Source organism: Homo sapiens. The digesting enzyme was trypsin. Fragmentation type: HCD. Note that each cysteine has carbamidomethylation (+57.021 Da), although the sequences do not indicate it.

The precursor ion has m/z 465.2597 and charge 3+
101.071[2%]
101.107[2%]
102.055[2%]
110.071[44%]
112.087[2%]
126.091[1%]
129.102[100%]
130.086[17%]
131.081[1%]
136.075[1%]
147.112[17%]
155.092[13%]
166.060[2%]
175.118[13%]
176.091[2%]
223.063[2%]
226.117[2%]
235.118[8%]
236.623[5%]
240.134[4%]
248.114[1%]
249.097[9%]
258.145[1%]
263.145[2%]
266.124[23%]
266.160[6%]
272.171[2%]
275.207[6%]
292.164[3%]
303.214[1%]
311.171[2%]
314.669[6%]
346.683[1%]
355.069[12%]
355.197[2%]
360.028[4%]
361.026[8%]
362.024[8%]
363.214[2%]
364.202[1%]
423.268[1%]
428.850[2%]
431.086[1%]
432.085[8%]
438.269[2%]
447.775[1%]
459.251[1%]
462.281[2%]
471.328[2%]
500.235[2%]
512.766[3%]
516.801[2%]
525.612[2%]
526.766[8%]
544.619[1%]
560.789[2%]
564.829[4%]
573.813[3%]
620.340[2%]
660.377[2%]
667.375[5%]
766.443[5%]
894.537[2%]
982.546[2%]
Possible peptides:
  HQPHKVTQYKK	99%
Theoretical neutral mass: 1392.7626 Da
Error: -3.8 ppm
Matched intensity: 64%
Measured neutral mass: 1392.757 Da
Residues the ladder does not order: H1-Q2, P3-H4, T7-Q8
Fragment matches: Q immonium = 101.071 | K immonium = 101.107 | H immonium = 110.071 | y1-H2O = 129.102 | y1-NH3 = 130.086 | Y immonium = 136.075 | y1 = 147.112 | b2-H2O = 248.114 | b2-NH3 = 249.097 | b2 = 266.124 | y2 = 275.207 | b5^2 = 314.669 | b6-H2O^2 = 355.197 | PHK internal = 363.214 | b6^2 = 364.202 | y3 = 438.269 | y7^2 = 447.775 | PHKV internal = 462.281 | b4 = 500.235 | y9^2 = 564.829 | y10-NH3^2 = 620.340 | y5 = 667.375 | y6 = 766.443 | y7 = 894.537